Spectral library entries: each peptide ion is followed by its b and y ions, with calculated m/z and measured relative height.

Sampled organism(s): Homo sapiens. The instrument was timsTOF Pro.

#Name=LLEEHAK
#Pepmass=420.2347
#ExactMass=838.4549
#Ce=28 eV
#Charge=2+
| mz | Abundance | label |
| ---: | ---: | ---: |
| 355.209 | 0.255 | y3 |
| 484.251 | 0.282 | y4 |
| 485.261 | 0.212 | b4 |
| 613.294 | 1.000 | y5 |
| 622.320 | 0.140 | b5 |
| 726.378 | 0.766 | y6 |

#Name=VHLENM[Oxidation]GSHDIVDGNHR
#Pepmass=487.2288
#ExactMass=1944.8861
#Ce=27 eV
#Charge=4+
| mz | Abundance | label |
| ---: | ---: | ---: |
| 312.178 | 0.905 | y2 |
| 483.242 | 0.646 | y4 |
| 531.757 | 1.000 | y9++ |
| 568.743 | 0.693 | b10++ |
| 593.304 | 0.590 | b5 |
| 598.269 | 0.858 | y5 |
| 603.784 | 0.465 | y11++ |
| 625.285 | 0.803 | b11++ |
| 674.819 | 0.536 | b12++ |
| 697.338 | 0.527 | y6 |
| 798.845 | 0.551 | y14++ |
| 810.422 | 0.433 | y7 |
| 925.449 | 0.433 | y8 |

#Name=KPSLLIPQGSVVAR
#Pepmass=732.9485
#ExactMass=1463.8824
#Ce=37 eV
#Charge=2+
| mz | Abundance | label |
| ---: | ---: | ---: |
| 313.187 | 0.774 | b3 |
| 652.439 | 0.316 | b6 |
| 813.458 | 0.839 | y8 |
| 926.542 | 0.368 | y9 |
| 1039.626 | 0.478 | y10 |
| 1152.710 | 1.000 | y11 |
| 1336.795 | 0.194 | y13 |

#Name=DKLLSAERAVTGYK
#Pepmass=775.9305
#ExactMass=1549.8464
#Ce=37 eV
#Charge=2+
| mz | Abundance | label |
| ---: | ---: | ---: |
| 357.213 | 0.297 | b3 |
| 367.198 | 0.587 | y3 |
| 468.245 | 0.419 | y4 |
| 567.314 | 0.251 | y5 |
| 638.351 | 0.558 | y6 |
| 913.510 | 1.000 | b8 |
| 984.547 | 0.422 | b9 |
| 1083.616 | 0.251 | b10 |

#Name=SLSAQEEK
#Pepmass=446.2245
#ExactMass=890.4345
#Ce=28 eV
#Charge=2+
| mz | Abundance | label |
| ---: | ---: | ---: |
| 276.155 | 0.790 | y2 |
| 288.155 | 0.295 | b3 |
| 359.193 | 0.428 | b4 |
| 405.198 | 0.498 | y3 |
| 533.257 | 0.535 | y4 |
| 604.294 | 0.432 | y5 |
| 691.326 | 1.000 | y6 |
| 804.410 | 0.410 | y7 |

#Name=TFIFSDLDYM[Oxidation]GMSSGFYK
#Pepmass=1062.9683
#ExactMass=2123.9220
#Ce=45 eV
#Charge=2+
| mz | Abundance | label |
| ---: | ---: | ---: |
| 249.123 | 1.000 | b2 |
| 362.207 | 0.892 | b3 |
| 509.276 | 0.833 | b4 |
| 596.308 | 0.375 | b5 |
| 601.298 | 0.317 | y5 |
| 688.330 | 0.192 | y6 |
| 711.335 | 0.417 | b6 |
| 819.371 | 0.717 | y7 |
| 824.419 | 0.267 | b7 |
| 876.392 | 0.650 | y8 |
| 939.446 | 0.592 | b8 |
| 1023.427 | 0.817 | y9 |
| 1186.491 | 0.425 | y10 |
| 1301.518 | 0.458 | y11 |
| 1414.602 | 0.350 | y12 |

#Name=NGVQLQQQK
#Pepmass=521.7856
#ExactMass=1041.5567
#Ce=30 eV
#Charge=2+
| mz | Abundance | label |
| ---: | ---: | ---: |
| 275.171 | 0.454 | y2 |
| 399.199 | 0.223 | b4 |
| 403.230 | 0.517 | y3 |
| 531.289 | 0.617 | y4 |
| 640.341 | 0.316 | b6 |
| 644.373 | 1.000 | y5 |
| 768.400 | 0.033 | b7 |
| 772.431 | 0.238 | y6 |